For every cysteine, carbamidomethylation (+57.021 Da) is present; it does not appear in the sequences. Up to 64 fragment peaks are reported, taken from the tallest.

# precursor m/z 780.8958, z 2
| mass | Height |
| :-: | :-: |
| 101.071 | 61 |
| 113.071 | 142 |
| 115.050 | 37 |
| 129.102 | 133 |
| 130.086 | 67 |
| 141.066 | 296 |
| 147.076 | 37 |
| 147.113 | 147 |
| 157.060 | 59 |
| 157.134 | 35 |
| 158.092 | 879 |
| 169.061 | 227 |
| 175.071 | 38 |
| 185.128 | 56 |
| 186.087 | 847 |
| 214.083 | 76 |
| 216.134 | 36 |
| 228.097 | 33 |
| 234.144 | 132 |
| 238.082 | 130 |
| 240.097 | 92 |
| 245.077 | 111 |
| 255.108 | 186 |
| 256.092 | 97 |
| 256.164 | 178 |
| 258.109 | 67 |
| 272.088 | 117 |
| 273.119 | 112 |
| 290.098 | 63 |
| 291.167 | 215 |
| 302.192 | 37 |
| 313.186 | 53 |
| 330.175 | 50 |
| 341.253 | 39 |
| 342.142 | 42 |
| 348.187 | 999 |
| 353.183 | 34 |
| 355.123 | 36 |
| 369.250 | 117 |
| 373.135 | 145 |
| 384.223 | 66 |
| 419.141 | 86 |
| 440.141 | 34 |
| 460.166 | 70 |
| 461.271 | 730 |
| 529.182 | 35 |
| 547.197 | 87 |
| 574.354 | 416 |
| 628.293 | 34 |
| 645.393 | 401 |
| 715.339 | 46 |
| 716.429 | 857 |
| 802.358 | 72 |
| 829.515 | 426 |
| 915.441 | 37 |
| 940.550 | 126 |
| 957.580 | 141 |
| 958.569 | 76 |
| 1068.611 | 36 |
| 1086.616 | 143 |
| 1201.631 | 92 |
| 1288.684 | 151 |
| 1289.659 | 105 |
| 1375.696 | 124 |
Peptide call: NASSDEQIAAIIGGSK
Estimated confidence: very high, 99%
Mods: none; Calculated mass: 1559.7791 Da; Precursor mass error: -1.3 ppm; Cleavages seen: 14 of 15; Taxon: Phaeodactylum tricornutum; Precursor neutral mass: 1559.777 Da; Residues the ladder does not order: N1-A2
Explained peaks:
147.113	y1 +K
234.144	y2 +S
291.167	y3 +G
348.187	y4 +G
461.271	y5 +I
574.354	y6 +I
645.393	y7 +A
716.429	y8 +A
829.515	y9 +I
957.580	y10 +Q
1086.616	y11 +E
1201.631	y12 +D
1288.684	y13 +S
1375.696	y14 +S
186.087	b2 +NA
273.119	b3 +S
129.102	y1-H2O
130.086	y1-NH3
216.134	y2-H2O
330.175	y4-H2O
940.550	y10-NH3
1068.611	y11-H2O
169.061	b2-NH3
255.108	b3-H2O
256.092	b3-NH3
342.142	b4-H2O
158.092	a2
115.050	internal-GG
147.076	internal-SS-CO
157.060	internal-SS-H2O
157.134	internal-IA-CO
175.071	internal-SS
185.128	internal-IA
240.097	internal-EQ-H2O
245.077	internal-DE
256.164	internal-IAA
258.109	internal-EQ
272.088	internal-SSD-H2O
290.098	internal-SSD
313.186	internal-QIA
355.123	internal-DEQ-H2O
369.250	internal-IAAI
373.135	internal-DEQ
384.223	internal-QIAA
419.141	internal-SSDE
460.166	internal-SDEQ
101.071	imm. Q

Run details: This one is from Phaeodactylum tricornutum. The proteins had been digested by trypsin. The measurements used Q Exactive HF as the mass spectrometer and HCD for fragmentation.